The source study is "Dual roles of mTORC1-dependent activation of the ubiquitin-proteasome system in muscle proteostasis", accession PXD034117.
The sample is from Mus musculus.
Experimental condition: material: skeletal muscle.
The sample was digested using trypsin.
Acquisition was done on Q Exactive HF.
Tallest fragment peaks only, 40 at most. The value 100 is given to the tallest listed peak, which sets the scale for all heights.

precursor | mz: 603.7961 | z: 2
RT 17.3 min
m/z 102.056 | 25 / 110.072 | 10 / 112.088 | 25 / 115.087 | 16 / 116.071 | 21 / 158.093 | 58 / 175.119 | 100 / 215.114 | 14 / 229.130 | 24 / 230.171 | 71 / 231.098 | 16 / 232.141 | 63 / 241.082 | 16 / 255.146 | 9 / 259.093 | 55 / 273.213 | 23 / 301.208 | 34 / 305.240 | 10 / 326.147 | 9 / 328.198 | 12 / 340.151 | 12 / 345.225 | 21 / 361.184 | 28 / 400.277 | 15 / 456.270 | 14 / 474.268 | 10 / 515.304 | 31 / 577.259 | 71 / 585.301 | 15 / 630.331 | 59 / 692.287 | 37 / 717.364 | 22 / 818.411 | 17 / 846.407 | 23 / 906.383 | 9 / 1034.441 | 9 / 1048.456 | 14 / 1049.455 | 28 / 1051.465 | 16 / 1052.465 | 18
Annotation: 175.12 y1+; 232.14 y2+; 361.18 y3+; 577.26 y5+; 692.29 y6+; 906.38 y8+; 301.21 b1+; 400.28 b2+; 515.30 b3+; 630.33 b4+; 717.36 b5+; 846.41 b6+; 158.09 y1-NH3+; 215.11 y2-NH3+; 273.21 a1+; 818.41 a6+; 231.10 int. EE-CO; 241.08 int. EE-H2O; 259.09 int. EE; 102.06 immonium E; 112.09 immonium R-NH3; 230.17 tag ion
Candidates, best first:
1) [+229.1629]-AVDDSEEGR | firm, 99%
Modifications: a TMT 6/10/11-plex tag on the N-terminus; Molecular formula: C45[13C]4H80N13[15N]O21; Calculated monoisotopic mass: 1205.5727 Da; Explained intensity: 75%; Backbone bonds with an ion: 8 of 8; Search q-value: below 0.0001; Protein match: Cardiomyopathy-associated protein 5 (Cmya5, Q70KF4); Residues the ladder does not order: none